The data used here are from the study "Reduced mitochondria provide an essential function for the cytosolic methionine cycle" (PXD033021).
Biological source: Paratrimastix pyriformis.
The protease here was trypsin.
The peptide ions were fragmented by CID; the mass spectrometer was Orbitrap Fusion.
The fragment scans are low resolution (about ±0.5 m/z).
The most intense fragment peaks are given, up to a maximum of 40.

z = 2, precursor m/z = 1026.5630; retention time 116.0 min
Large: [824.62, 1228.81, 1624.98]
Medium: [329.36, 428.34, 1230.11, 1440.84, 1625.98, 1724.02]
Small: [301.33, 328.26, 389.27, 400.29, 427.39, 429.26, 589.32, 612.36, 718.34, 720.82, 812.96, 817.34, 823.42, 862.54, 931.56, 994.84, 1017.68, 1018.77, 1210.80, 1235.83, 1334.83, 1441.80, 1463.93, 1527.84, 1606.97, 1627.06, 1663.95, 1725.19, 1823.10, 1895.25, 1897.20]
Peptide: [TMT6plex]-VVPSPDPISNVEAETIR
Match confidence: 0.99
Modified residues: a TMT 6/10/11-plex tag on the N-terminus; Monoisotopic mass: 2051.1102 Da; Explained intensity: 91%; Cleavages seen: 11 of 16; Order taken from the database: P5-D6, P7-I8, A13-E14, T15-R17
Fragment assignments:
- a1, 301.33
- b1, 329.36
- y3, 389.27
- a2, 400.29
- b2, 428.34
- b2 isotope, 429.26
- y5, 589.32
- b4, 612.36
- y6, 718.34
- y15++, 812.96
- b6, 824.62
- y16++, 862.54
- y8, 931.56
- y9, 1018.77
- y11-H2O, 1210.80
- y11, 1228.81
- b10, 1235.83
- b11, 1334.83
- y13, 1440.84
- y13 isotope, 1441.80
- b12, 1463.93
- y14, 1527.84
- y15-H2O, 1606.97
- y15, 1624.98
- y15 isotope, 1625.98
- b14, 1663.95
- y16, 1724.02
- y16 isotope, 1725.19